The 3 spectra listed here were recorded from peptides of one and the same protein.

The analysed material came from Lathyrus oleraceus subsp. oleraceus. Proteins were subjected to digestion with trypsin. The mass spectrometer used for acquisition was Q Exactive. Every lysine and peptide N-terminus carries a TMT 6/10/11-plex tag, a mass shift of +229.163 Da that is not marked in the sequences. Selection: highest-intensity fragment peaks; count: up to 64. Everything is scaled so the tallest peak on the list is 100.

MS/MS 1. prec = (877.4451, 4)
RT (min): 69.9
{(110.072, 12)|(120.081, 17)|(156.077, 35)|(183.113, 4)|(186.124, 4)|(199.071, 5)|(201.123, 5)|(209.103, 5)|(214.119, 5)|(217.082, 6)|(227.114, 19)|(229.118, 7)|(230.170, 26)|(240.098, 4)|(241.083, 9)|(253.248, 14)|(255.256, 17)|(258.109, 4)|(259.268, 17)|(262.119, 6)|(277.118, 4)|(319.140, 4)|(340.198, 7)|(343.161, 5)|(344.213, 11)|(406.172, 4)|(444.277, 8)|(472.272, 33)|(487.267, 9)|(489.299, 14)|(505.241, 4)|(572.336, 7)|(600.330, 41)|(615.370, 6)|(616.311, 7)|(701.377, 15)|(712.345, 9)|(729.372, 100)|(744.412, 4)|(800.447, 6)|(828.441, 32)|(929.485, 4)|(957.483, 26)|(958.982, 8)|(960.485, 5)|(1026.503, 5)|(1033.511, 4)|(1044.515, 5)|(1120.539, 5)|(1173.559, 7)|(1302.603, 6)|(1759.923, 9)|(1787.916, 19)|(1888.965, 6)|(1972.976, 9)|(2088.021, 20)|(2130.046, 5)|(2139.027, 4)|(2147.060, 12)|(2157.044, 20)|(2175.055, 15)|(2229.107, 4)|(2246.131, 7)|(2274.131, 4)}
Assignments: {"156.077": "y1", "227.114": "y2", "340.198": "y3", "487.267": "y4", "616.311": "y5", "1033.511": "y9", "1120.539": "y10", "344.213": "b2", "472.272": "b3", "600.330": "b4", "729.372": "b5", "828.441": "b6", "957.483": "b7", "1044.515": "b8", "1173.559": "b9", "1302.603": "b10", "1787.916": "b12", "958.982": "b13 2+", "2088.021": "b15", "2175.055": "b16", "2274.131": "b17", "209.103": "y2-H2O", "712.345": "b5-NH3", "1026.503": "b8-H2O", "2157.044": "b16-H2O", "444.277": "a3", "572.336": "a4", "701.377": "a5", "800.447": "a6", "929.485": "a7", "1759.923": "a12", "2147.060": "a16", "2246.131": "a17", "183.113": "int. LS-H2O", "186.124": "int. NV-CO", "199.071": "int. ES-H2O", "201.123": "int. LS", "214.119": "int. NV", "217.082": "int. ES", "229.118": "int. EV", "240.098": "int. QE-H2O", "258.109": "int. QE", "262.119": "int. FN", "277.118": "int. EF", "319.140": "int. GFN", "343.161": "int. NVE", "406.172": "int. SGFN", "615.370": "int. EQK", "744.412": "int. EEQK", "110.072": "Imm-H", "120.081": "Imm-F", "230.170": "intact tag"}
Putative peptide: GGQQEVESEEQKEGNSVLSGFNVEFLAH (0.99)

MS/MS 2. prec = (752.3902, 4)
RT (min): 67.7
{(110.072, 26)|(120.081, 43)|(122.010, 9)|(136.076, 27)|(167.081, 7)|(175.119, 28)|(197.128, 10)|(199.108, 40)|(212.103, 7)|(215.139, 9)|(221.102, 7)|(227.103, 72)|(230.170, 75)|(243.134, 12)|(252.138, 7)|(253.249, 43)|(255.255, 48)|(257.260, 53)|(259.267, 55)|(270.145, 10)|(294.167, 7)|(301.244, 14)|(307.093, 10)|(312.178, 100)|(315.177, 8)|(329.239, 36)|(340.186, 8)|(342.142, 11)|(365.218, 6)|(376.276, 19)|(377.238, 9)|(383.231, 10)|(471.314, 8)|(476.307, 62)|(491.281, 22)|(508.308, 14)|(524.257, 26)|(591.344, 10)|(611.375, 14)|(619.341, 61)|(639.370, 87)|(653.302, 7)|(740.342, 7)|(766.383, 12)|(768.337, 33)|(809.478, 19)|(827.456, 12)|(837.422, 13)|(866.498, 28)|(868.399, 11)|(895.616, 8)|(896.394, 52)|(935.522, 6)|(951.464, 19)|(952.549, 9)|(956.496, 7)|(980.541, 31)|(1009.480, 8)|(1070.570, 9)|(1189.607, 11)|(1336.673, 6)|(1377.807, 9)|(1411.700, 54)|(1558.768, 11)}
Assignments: {"342.142": "y3", "827.456": "y5", "956.496": "y6", "1411.700": "y10", "1558.768": "y11", "329.239": "b1", "476.307": "b2", "639.370": "b3", "809.478": "b5", "866.498": "b6", "980.541": "b7", "1189.607": "b9-NH3", "301.244": "a1", "611.375": "a3", "952.549": "a7", "340.186": "int. PEI", "110.072": "Imm-H", "120.081": "Imm-F", "136.076": "Imm-Y", "230.170": "intact tag"}
Putative peptide: VFYLGGNPEIEFPETQEKQHEG (0.99)

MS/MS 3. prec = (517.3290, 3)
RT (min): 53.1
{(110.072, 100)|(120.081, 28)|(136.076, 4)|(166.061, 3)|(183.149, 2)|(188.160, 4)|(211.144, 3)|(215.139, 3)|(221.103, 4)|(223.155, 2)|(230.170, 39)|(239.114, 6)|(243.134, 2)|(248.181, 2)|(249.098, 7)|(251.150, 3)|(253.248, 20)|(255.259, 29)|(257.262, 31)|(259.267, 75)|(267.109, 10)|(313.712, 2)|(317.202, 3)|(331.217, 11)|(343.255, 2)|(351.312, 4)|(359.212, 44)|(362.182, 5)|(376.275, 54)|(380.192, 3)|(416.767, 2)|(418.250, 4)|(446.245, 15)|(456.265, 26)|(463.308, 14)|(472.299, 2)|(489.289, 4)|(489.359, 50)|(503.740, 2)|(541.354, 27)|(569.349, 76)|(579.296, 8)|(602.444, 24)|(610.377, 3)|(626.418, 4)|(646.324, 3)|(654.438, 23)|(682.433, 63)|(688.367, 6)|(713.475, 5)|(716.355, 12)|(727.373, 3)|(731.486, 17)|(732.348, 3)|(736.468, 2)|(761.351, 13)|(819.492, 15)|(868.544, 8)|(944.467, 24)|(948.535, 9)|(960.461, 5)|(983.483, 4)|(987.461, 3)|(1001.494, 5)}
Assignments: {"376.275": "y1", "489.359": "y2", "602.444": "y3", "731.486": "y4", "868.544": "y5", "359.212": "b1", "456.265": "b2", "569.349": "b3", "682.433": "b4", "819.492": "b5", "948.535": "b6", "713.475": "y4-H2O", "331.217": "a1", "541.354": "a3", "654.438": "a4", "183.149": "int. PL-CO", "211.144": "int. PL", "215.139": "int. EI-CO", "223.155": "int. IH-CO", "239.114": "int. HE-CO", "243.134": "int. EI", "249.098": "int. HE-H2O", "251.150": "int. IH", "267.109": "int. HE", "362.182": "int. IHE-H2O", "380.192": "int. IHE", "110.072": "Imm-H", "230.170": "intact tag"}
Putative peptide: EPLIHEIIK (0.99)

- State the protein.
  Cupin type-1 domain-containing protein (KIW84_061704, A0A9D4W4Y0, Pisum sativum).

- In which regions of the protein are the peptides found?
  VFYLGGNPEIEFPETQEKQHEG (186-207), GGQQEVESEEQKEGNSVLSGFNVEFLAH (220-247), EPLIHEIIK (341-349).

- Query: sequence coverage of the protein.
  The peptides include 59 of the 572 residues of the protein (10%).